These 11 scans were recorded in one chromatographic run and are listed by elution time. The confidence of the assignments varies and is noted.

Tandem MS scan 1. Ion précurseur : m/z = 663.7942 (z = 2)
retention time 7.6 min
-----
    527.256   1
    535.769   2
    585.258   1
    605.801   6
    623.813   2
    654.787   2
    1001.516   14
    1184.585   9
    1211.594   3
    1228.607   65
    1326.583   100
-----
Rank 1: GTS(ph)PSSSSRPQR
Posterior probability: 55%
Next best: nothing close
Ions assigned: y9 1001.516; y10-H3PO4++ 535.769; parent-H2O++ 654.787; parent 1326.583

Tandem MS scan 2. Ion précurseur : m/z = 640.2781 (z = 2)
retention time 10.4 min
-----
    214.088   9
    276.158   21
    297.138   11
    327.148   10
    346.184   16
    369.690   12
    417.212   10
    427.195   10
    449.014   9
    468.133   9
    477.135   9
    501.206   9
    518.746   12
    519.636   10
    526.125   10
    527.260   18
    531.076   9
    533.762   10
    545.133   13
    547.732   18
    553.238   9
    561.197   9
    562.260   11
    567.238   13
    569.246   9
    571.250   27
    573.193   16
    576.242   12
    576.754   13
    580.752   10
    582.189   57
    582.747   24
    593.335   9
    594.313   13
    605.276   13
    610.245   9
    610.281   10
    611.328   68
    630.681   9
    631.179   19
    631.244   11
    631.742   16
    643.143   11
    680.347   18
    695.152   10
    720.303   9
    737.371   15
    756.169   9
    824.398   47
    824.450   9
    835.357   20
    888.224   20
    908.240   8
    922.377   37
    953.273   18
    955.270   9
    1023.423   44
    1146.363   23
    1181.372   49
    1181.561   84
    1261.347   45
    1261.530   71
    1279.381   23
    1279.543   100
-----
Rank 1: GAGATSGS(ph)PPAGRN
Posterior probability: 99%
Next best: nothing close
Ions assigned: y3 346.184; y4 417.212; y6 611.328; y8 835.357; y9 922.377; y10 1023.423; y11++ 547.732; y12++ 576.242; y7-H3PO4 680.347; y8-H3PO4 737.371; y9-H3PO4 824.398; y12-H3PO4++ 527.260; y12-H2O++ 567.238; b6-H2O 427.195; b8-H3PO4 571.250; parent 1279.543

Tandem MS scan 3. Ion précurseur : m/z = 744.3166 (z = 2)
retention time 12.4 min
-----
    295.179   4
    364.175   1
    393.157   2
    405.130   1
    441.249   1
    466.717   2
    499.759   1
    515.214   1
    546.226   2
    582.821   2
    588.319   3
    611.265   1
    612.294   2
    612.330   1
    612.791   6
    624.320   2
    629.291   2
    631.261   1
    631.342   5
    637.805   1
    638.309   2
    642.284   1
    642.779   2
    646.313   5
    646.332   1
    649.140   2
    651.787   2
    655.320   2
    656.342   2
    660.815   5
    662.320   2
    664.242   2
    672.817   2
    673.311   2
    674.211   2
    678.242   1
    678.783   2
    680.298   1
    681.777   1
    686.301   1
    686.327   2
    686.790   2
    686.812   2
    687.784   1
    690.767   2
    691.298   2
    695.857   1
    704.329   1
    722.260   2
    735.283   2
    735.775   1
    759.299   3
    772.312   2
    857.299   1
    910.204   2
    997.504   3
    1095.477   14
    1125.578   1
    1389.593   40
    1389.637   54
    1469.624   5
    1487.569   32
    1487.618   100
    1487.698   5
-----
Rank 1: S(ph)PKPAES(ph)PQSATK
Posterior probability: 90%
Next best: nothing close
Ions assigned: y6 631.342; y10 1095.477; y11++ 612.294; y12++ 660.815; b3 393.157; b7 857.299; y10-H3PO4 997.504; y11-H3PO4 1125.578; b3-H3PO4 295.179; b7-H3PO4 759.299; parent 1487.618

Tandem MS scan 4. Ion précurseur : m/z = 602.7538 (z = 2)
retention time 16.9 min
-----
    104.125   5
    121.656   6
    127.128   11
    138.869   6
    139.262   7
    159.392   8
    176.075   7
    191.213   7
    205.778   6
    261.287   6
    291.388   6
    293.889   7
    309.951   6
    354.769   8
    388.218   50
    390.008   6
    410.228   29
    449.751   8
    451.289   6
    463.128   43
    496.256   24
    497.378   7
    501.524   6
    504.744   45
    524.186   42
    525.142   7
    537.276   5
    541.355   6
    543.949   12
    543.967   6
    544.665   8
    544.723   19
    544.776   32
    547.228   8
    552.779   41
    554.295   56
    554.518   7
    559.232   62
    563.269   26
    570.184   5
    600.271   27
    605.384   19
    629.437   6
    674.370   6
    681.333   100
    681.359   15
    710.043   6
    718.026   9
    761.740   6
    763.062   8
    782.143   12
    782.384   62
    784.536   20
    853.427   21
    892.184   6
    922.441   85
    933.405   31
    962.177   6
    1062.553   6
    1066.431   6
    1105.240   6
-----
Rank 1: SPS(ph)ATGQSSFR
Posterior probability: 75%
Next best: S(ph)PSATGQSSFR - 20%
Ions assigned under the best match: y4 496.256; y6 681.333; y7 782.384; y8 853.427; y10++ 559.232; b5 524.186; y9-H3PO4 922.441

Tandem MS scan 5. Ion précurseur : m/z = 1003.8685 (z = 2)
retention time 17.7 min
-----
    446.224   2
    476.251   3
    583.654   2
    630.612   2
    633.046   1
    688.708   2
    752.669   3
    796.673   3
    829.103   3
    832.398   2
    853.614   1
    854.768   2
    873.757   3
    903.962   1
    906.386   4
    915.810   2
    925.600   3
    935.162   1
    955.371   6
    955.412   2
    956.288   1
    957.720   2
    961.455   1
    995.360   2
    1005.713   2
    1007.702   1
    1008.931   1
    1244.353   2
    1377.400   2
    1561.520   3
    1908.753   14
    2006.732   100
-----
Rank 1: GS(ph)ETGSET(ph)HESDLAPSDK
Posterior probability: 15%
Next best: GS(ph)ETGS(ph)ETHESDLAPSDK - 15%; GSETGS(ph)ET(ph)HESDLAPSDK - 5%; GS(ph)ET(ph)GSETHESDLAPSDK - 5%
Ions assigned under the best match: y4 446.224; y9 961.455; b12 1377.400; b14 1561.520; b11-H2O 1244.353; parent-NH3++ 995.360; parent 2006.732

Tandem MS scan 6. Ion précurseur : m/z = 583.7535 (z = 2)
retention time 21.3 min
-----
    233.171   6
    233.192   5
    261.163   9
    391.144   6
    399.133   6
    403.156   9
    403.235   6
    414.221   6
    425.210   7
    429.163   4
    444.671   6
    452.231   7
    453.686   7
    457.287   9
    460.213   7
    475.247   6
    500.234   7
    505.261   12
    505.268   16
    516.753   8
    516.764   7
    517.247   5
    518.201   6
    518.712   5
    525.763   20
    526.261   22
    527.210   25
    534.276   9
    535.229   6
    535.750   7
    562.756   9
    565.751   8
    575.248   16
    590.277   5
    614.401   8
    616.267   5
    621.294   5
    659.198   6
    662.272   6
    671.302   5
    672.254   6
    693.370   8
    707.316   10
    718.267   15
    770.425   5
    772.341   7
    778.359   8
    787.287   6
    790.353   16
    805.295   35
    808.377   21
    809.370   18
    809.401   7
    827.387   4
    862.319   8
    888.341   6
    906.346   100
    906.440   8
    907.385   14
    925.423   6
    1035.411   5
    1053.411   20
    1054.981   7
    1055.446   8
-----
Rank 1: LFTSDSS(ph)TTK
Posterior probability: 35%
Next best: LFTSDS(ph)STTK - 25%; LFTSDSSTT(ph)K - 20%; LFTSDSST(ph)TK - 15%
Ions assigned under the best match: y6 718.267; y7 805.295; y7++ 403.156; y8 906.346; y9 1053.411; y9++ 527.210; b2 261.163; y5-H3PO4 505.261; y7-H3PO4 707.316; y7-H2O 787.287; y8-H3PO4 808.377; y8-H2O 888.341; y8-H2O++ 444.671; y9-H2O 1035.411; y9-H2O++ 518.201; parent-NH3++ 575.248; int(TSDS) 391.144

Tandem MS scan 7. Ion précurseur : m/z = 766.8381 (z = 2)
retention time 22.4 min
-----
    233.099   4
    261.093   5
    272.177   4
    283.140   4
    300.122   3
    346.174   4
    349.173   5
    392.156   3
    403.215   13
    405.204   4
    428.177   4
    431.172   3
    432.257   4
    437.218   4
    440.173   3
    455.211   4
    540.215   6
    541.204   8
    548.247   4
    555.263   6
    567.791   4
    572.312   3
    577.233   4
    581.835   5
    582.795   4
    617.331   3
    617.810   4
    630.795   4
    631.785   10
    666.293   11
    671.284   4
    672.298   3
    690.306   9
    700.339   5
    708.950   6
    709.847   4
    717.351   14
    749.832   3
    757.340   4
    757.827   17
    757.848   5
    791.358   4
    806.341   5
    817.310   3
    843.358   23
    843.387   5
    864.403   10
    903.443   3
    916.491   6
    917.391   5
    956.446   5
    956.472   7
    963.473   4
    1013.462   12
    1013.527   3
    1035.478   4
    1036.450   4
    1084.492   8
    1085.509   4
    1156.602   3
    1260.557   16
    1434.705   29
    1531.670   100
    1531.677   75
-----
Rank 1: MESTAGITTTTS(ph)PR
Posterior probability: 85%
Next best: MESTAGITTTT(ph)SPR - 15%
Ions assigned under the best match: y4 540.215; y7 843.358; y8 956.446; y9 1013.462; y10 1084.492; b2 261.093; b6 577.233; b7 690.306; b8 791.358; b7-H2O 672.298; b13-H3PO4 1260.557; a2 233.099; parent-H2O++ 757.827

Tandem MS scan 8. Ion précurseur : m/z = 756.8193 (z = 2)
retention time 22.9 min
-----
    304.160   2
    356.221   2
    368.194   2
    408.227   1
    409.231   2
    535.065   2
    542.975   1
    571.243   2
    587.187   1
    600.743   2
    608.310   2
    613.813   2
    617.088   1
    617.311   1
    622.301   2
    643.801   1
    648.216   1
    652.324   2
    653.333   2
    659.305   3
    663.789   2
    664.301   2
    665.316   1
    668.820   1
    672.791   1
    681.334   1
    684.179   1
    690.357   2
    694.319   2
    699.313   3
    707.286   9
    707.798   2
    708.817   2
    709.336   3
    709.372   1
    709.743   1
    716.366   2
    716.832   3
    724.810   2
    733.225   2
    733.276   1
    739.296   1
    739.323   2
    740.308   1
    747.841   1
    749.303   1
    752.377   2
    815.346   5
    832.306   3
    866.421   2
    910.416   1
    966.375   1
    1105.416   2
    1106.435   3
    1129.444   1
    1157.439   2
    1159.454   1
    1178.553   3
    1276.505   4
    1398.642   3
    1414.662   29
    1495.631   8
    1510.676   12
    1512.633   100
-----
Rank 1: VHS(ph)ENNAC(cam)INFK
Posterior probability: 90%
Next best: nothing close
Ions assigned: y3 408.227; y5 681.334; y6 752.377; y7 866.421; y10 1276.505; y11++ 707.286; b7 832.306; b9 1105.416; parent 1512.633

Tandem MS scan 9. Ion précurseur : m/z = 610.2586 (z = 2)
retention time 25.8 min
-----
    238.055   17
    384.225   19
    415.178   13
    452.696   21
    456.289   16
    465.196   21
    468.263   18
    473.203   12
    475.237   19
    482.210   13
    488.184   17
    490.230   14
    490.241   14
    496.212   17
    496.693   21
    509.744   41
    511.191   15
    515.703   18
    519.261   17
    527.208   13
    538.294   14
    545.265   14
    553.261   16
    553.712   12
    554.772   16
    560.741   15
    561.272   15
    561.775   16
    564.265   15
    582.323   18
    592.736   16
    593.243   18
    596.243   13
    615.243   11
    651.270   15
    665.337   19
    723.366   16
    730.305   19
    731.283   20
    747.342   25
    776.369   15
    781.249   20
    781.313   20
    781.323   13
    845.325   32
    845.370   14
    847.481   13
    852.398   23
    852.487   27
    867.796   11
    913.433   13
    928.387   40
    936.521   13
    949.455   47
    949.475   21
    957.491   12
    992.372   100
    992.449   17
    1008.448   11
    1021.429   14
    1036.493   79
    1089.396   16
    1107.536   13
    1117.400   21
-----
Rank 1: LNFDM(ox)TAS(ph)PK
Posterior probability: 95%
Next best: nothing close
Ions assigned: y4 482.210; y7 845.325; y8 992.372; y8++ 496.693; y9++ 553.712; b4 490.230; y4-H3PO4 384.225; y7-H3PO4 747.342; y7-CH4SO 781.313; y8-CH4SO 928.387; y8-NH3++ 488.184; y9-H3PO4 1008.448; y9-NH3 1089.396; b4-NH3 473.203; parent-H3PO4++ 561.272; parent-H3PO4++ 13C 561.775

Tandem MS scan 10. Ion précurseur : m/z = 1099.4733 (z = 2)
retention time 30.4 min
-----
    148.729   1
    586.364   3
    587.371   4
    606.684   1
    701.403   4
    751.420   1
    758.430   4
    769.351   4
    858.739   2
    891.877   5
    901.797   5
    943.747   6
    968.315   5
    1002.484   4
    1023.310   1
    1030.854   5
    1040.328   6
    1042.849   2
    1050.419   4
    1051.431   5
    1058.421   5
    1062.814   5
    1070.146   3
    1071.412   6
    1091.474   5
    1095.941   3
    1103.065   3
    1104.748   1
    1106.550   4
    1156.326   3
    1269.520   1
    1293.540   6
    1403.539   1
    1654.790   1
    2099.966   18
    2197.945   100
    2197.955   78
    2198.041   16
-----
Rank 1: GVSQTGT(ph)PVC(cam)EEDGDAGLGIR
Posterior probability: 50%
Next best: GVSQT(ph)GTPVC(cam)EEDGDAGLGIR - 5%
Ions assigned under the best match: y6 586.364; y7 701.403; y8 758.430; y10 1002.484; parent 2197.945

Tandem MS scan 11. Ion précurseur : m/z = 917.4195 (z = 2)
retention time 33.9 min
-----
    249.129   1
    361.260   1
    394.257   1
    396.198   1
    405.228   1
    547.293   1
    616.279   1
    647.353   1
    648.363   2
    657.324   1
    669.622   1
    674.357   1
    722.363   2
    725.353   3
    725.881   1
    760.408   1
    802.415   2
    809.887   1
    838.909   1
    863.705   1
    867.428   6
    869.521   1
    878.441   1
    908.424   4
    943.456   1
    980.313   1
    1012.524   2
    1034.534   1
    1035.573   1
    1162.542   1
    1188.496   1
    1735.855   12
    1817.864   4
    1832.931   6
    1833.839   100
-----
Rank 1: SES(ph)PDLILHDSGVSAAR
Posterior probability: 55%
Next best: S(ph)ESPDLILHDSGVSAAR - 35%
Ions assigned under the best match: y7 647.353; y10 1012.524; y14++ 725.881; y15-H3PO4++ 760.408; parent-H2O++ 908.424; parent 1833.839

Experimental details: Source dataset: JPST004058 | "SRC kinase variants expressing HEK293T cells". The sample material stems from Homo sapiens. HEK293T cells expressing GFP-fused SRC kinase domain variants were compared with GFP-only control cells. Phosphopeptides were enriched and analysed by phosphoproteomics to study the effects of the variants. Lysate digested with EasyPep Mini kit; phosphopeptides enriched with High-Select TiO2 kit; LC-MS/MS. Protease used: trypsin.